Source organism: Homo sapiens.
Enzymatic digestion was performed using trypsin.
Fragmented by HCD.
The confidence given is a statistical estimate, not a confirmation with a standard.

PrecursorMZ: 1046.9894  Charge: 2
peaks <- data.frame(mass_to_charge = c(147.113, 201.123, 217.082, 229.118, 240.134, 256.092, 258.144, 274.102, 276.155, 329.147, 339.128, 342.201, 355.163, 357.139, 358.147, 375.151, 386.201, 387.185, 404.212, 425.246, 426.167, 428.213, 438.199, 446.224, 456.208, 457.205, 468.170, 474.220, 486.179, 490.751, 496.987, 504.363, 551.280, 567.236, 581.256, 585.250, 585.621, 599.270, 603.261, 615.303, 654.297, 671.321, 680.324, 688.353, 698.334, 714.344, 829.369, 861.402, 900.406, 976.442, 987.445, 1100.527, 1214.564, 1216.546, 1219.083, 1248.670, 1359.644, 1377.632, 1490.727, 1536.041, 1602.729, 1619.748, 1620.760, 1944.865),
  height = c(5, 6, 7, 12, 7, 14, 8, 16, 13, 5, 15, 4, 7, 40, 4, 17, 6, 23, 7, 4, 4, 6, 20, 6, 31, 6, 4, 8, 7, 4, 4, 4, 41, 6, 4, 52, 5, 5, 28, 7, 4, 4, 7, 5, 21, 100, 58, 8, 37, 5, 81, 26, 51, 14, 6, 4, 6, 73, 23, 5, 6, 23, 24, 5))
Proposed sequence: TDGTVEIYNLSAN(+0.98)YFQEK 99%
Formula: C93H137N21O34 | Matched intensity: 83% | Protein: U3 small nucleolar RNA-associated protein 4 homolog (UTP4, Q969X6) | Position in protein: 36-53 | Neutral mass: 2091.964 Da | Order not fixed by the main ion series: T1-D2
Interpreted peaks: 147.113 -> y1; 201.123 -> int. TV; 217.082 -> b2; 229.118 -> int. VE; 256.092 -> b3-H2O; 258.144 -> y2-H2O; 274.102 -> b3; 276.155 -> y2; 342.201 -> int. VEI; 357.139 -> b4-H2O; 375.151 -> b4; 386.201 -> y3-H2O; 387.185 -> y3-NH3; 404.212 -> y3; 426.167 -> int. N(+0.98)YF; 446.224 -> a5; 456.208 -> b5-H2O; 474.220 -> b5; 551.280 -> y4; 585.250 -> b6-H2O; 599.270 -> y10-NH3++; 603.261 -> b6; 698.334 -> b7-H2O; 714.344 -> y5; 829.369 -> y6; 861.402 -> b8-H2O; 900.406 -> y7; 987.445 -> y8; 1100.527 -> y9; 1214.564 -> y10; 1377.632 -> y11; 1490.727 -> y12; 1602.729 -> y13-NH3; 1619.748 -> y13; 1620.760 -> y13 isotope